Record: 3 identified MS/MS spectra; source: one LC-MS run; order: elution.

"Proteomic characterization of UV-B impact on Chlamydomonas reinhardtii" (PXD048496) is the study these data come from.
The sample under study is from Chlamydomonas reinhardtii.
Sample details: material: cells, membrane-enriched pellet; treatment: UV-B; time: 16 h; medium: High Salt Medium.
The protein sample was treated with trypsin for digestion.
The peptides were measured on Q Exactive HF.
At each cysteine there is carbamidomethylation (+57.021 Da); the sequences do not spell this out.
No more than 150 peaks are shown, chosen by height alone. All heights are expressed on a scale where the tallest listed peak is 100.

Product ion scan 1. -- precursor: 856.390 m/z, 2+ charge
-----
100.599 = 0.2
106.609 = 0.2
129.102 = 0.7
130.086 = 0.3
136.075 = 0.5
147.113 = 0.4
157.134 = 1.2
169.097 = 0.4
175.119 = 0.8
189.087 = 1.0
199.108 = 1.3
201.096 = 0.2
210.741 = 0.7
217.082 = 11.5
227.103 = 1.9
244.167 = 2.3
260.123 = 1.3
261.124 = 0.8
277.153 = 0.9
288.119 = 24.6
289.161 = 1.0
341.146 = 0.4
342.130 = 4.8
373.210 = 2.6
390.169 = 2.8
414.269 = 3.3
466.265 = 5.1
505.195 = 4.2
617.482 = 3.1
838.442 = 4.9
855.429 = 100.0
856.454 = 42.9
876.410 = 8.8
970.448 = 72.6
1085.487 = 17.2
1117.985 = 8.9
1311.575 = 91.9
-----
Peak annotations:
147.113 y1
466.265 y4
970.448 y8
1085.487 y9
1311.575 y11
217.082 b2
288.119 b3
129.102 y1-H2O
130.086 y1-NH3
189.087 a2
260.123 a3
199.108 int(PE-CO)
227.103 int(PE)
261.124 int(PY)
342.130 int(PED)
390.169 int(PYE)
505.195 int(EDPY)
136.075 imm. Y
Ranking:
- SEAIPEDPYEDGVYK - 90%

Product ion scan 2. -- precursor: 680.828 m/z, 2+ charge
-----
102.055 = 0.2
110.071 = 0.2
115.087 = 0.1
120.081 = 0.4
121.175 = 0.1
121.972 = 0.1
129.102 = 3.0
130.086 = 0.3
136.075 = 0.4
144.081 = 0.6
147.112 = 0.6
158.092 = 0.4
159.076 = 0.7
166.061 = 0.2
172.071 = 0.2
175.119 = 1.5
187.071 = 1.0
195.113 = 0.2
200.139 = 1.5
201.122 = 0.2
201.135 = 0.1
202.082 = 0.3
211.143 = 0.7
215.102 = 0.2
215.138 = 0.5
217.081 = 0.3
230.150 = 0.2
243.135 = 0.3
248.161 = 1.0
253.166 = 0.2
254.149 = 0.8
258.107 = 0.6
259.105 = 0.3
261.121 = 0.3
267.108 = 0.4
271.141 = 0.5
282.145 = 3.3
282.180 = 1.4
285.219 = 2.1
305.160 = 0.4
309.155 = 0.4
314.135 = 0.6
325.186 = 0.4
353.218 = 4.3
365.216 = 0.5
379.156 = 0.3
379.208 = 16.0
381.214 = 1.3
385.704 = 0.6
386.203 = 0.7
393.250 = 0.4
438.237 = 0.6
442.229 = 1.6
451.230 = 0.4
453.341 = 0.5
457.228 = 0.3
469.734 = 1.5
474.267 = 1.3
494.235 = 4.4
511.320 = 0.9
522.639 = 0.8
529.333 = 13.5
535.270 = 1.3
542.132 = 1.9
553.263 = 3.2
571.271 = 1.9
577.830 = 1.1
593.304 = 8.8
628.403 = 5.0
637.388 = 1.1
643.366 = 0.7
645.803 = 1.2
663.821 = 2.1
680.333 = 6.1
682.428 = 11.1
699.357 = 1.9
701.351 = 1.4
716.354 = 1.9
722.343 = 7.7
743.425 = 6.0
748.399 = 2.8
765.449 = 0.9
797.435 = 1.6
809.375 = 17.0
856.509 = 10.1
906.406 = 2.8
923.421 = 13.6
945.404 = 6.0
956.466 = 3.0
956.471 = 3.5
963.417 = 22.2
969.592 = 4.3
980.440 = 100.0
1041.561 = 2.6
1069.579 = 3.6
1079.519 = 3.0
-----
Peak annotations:
175.119 y1
379.208 y3
494.235 y4
593.304 y5
722.343 y6
809.375 y7
923.421 y8
980.440 y9
1079.519 y10
282.145 b3
381.214 b4
438.237 b5
158.092 y1-NH3
305.160 y2-NH3
963.417 y9-NH3
254.149 a3
353.218 a4
172.071 int(GN)
202.082 int(NS)
215.102 int(VD)
217.081 int(SE)
259.105 int(GNS)
271.141 int(VGN)
102.055 imm. E
120.081 imm. F
Ranking:
- [Gln->pyro-Glu]-QVAVGNSEVDGFR - 99%
Probable second peptide in the scan: GEAKPTDKEIIIDVPLATK [z=3] - y1 147.112, b2 187.071, y2 248.161, b3 258.107, b4 386.203, y5 529.333, y6 628.403, y7 743.425, y8 856.509, b9 956.466, y9 969.592

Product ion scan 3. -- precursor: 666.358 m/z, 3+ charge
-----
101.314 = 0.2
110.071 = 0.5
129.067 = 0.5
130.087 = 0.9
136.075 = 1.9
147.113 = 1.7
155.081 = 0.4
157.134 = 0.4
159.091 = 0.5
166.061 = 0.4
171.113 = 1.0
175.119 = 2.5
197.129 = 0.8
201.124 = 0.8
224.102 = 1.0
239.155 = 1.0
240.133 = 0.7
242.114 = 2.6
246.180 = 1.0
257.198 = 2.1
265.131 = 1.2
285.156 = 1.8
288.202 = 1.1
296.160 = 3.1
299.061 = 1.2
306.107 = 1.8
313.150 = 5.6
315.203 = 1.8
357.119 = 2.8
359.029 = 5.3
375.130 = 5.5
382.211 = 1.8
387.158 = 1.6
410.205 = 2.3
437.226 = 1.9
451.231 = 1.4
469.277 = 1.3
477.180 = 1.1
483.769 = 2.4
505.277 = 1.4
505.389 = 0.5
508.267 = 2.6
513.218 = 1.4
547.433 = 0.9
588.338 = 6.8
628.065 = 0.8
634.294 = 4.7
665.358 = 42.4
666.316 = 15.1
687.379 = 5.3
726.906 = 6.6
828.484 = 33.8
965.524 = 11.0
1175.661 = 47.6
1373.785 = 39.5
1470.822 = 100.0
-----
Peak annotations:
147.113 y1
246.180 y2
965.524 y8
1175.661 y10
588.338 y10(2+)
1373.785 y12
687.379 y12(2+)
1470.822 y13
130.087 y1-NH3
726.906 y13-H2O(2+)
129.067 int(GA)
224.102 int(PSG-H2O)
242.114 int(PSG)
296.160 int(PPT)
313.150 int(PSGA)
410.205 int(PSGAP)
136.075 imm. Y
Ranking:
- VDPSGAPPTPLADKLEYVK - 90%